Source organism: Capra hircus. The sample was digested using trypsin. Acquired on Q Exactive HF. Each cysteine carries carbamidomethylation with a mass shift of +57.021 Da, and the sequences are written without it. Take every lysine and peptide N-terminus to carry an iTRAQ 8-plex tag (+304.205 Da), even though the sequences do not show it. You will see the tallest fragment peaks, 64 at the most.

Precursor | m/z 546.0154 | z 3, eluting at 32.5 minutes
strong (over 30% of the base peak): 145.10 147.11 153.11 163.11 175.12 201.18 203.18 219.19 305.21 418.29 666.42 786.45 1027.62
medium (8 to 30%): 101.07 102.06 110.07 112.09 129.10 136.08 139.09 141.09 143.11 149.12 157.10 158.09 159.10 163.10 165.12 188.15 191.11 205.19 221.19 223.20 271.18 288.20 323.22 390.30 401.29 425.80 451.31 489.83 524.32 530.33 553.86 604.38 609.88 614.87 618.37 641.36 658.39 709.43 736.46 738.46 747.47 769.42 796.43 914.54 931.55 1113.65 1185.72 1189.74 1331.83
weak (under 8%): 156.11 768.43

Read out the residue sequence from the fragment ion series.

Precursor m/z = 546.0154, charge = 3+, neutral mass = 1635.024 Da.

y ions read from the C-terminal end; the starting point is water plus a proton (19.018):
y1 175.12: +156.10 = R
y2 288.20: +113.08 = L/I
y3 401.29: +113.09 = L/I
y4 530.33: +129.04 = E
y5 658.39: +128.06 = Q
y6 786.45: +128.06 = Q
Intact peptide (MH+) less the final y ion: 849.58 = a gap that fits K(+304.21) + L/I, after taking off the terminal +304.21 (order open)

These steps get as far as <gap 849.58>QQELLR, leaving the gaps open. Mass does not tell L from I, so L stands for either.

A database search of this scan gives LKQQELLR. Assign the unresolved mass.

849.58 = [+304.2054]-LK[+304.2054] (calculated 849.590)
The peptide's calculated mass is 1635.029 Da.

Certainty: near certain, 99%
Explained peaks: 175.12 is y1 | 288.20 is y2 | 401.29 is y3 | 530.33 is y4 | 658.39 is y5 | 786.45 is y6 | 609.88 is y7²⁺ | 418.29 is b1 | 425.80 is b2²⁺ | 489.83 is b3²⁺ | 553.86 is b4²⁺ | 618.37 is b5²⁺ | 158.09 is y1-NH3 | 271.18 is y2-NH3 | 641.36 is y5-NH3 | 768.43 is y6-H2O | 769.42 is y6-NH3 | 1331.83 is b6-NH3 | 666.42 is b6-NH3²⁺ | 390.30 is a1 | 101.07 is imm. Q | 102.06 is imm. E | 112.09 is imm. R-NH3